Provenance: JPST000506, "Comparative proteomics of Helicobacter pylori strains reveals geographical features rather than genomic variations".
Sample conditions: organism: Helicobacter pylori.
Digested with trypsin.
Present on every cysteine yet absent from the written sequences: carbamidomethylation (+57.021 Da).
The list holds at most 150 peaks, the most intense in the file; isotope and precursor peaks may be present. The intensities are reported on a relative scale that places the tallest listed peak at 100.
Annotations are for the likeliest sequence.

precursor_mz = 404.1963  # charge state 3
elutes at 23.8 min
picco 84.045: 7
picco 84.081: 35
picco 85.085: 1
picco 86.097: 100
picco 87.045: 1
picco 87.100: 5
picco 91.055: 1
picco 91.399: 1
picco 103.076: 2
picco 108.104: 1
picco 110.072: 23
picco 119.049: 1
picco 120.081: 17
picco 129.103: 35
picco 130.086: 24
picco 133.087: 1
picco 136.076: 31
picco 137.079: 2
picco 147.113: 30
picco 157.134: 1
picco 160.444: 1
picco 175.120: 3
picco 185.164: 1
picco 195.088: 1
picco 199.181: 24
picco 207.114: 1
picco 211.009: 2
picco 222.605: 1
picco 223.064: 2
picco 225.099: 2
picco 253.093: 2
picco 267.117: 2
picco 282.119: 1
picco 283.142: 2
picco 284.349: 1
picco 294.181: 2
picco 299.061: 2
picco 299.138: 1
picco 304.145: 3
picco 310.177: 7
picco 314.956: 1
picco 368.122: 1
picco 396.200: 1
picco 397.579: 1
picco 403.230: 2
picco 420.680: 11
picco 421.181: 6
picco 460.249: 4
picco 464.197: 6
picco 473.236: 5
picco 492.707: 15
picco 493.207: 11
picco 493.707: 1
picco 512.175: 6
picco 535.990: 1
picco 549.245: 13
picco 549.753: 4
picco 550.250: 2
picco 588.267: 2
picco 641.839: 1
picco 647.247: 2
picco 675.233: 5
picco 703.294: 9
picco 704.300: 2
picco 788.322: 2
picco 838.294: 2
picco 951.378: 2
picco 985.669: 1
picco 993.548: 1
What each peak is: imm(K-NH3) at 84.081, imm(K-NH3)+i at 85.085, imm(L/I) at 86.097, imm(L/I)+i at 87.100, imm(H) at 110.072, y1-H2O at 129.103, y1-NH3 at 130.086, imm(Y) at 136.076, imm(Y)+i at 137.079, y1 at 147.113, a2 at 199.181, internal-SH at 225.099, internal-HD at 253.093, internal-GSH at 282.119, y2 at 310.177, internal-HDD at 368.122, y6^2 at 420.680, y6^2+i at 421.181, y7^2 at 464.197, y3 at 473.236, y8^2 at 492.707, y8^2+i at 493.207, y8^2+2i at 493.707, y9^2 at 549.245, y4 at 588.267, y5 at 703.294, y5+i at 704.300
Putative peptide: ILGSHDDYYK - high, 99%
Theoretical neutral mass: 1209.5666 Da | Error: +0.4 ppm | Matched intensity: 80% | Measured neutral mass: 1209.567 Da | Stretches of unproven order: none